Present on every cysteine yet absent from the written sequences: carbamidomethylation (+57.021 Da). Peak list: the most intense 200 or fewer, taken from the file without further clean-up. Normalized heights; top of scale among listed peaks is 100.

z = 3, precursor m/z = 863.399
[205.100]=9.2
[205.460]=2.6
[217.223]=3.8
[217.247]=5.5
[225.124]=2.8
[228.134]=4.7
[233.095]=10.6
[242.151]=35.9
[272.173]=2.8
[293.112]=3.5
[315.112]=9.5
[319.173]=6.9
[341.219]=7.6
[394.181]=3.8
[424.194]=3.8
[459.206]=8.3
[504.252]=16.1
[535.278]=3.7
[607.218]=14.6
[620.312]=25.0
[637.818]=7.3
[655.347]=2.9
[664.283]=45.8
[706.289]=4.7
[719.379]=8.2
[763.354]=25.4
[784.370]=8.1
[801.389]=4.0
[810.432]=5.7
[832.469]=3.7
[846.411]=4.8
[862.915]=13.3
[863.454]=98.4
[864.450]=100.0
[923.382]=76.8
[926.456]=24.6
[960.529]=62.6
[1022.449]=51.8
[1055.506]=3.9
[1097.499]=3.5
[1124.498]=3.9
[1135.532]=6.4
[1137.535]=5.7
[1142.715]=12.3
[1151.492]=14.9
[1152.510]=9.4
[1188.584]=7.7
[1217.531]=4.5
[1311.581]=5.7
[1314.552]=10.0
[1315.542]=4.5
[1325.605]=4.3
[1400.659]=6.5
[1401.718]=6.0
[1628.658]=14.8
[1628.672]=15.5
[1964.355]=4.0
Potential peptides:
#1 LQVPVHSAQPGCYEVCVCGQSGR, probability 99%
Molecular formula: C107H170N34O35S3
Calculated mass: 2587.1730 Da
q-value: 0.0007
Protein match: Reversion-inducing cysteine-rich protein with Kazal motifs (reck, A0A0R4IKU3)
Position in protein: 531-553
Protein's organism: Danio rerio
Observed mass: 2587.175 Da
What each peak is: 319.17 y(3)+ | 504.25 y(5)+ | 664.28 y(6)+ | 763.35 y(7)+ | 923.38 y(8)+ | 1022.45 y(9)+ | 1151.49 y(10)+ | 1314.55 y(11)+ | 1628.66 y(14)+ | 1124.50 y(20)++ | 242.15 b(2)+ | 341.22 b(3)+ | 832.47 b(8)+ | 960.53 b(9)+ | 637.82 b(12)++ | 225.12 b(2)-NH3+ | 228.13 internal QV | 293.11 internal YE | 315.11 internal PGC | 424.19 internal HSAQ | 607.22 internal PGCYE | 620.31 internal PVHSAQ | 706.29 internal PGCYEV

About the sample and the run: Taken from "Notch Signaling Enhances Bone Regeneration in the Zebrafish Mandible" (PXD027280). The sample analysed here came from Danio rerio. Sample conditions: material: regenerating mandible tissue. The enzyme used for digestion was trypsin. The experiment used Q Exactive HF as its mass spectrometer. Fragments with a clear isotope pattern were recalculated as singly charged ions.